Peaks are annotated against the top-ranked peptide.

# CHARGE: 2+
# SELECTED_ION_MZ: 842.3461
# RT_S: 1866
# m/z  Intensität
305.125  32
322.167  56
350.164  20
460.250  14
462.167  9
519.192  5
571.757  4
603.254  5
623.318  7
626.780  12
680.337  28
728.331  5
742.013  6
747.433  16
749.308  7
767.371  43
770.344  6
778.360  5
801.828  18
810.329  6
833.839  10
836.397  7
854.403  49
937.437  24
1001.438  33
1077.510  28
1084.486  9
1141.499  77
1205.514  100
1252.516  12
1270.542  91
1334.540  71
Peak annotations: 460.250 y(4); 623.318 y(5); 680.337 y(6); 767.371 y(7); 854.403 y(8); 1001.438 y(9); 603.254 y(11)(2+); 1334.540 y(12); 749.308 y(13)(2+); 836.397 y(8)-H2O; 937.437 y(9)-CH4SO; 1141.499 y(11)-CH4SO; 1270.542 y(12)-CH4SO; 833.839 parent-NH3(2+)
Sequence: WYEGM[Oxidation]M[Oxidation]SSGYEGVR (prob. 99%)
Elemental formula: C72H102N18O25S2 | Monoisotopic mass: 1682.6705 Da | Matched intensity: 57% | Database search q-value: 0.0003 | Organism: Arabidopsis thaliana | Precursor neutral mass: 1682.678 Da | Order not shown by the fragments: G4-M5, E11-R14

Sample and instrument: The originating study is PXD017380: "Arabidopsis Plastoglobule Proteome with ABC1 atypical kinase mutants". Sample source (organism): Arabidopsis thaliana. Experimental condition: strain: Col-0; time: 2.5 weeks growth; medium: soil, 16 hour photoperiod. Digestion was done with trypsin. Instrument used: Q Exactive.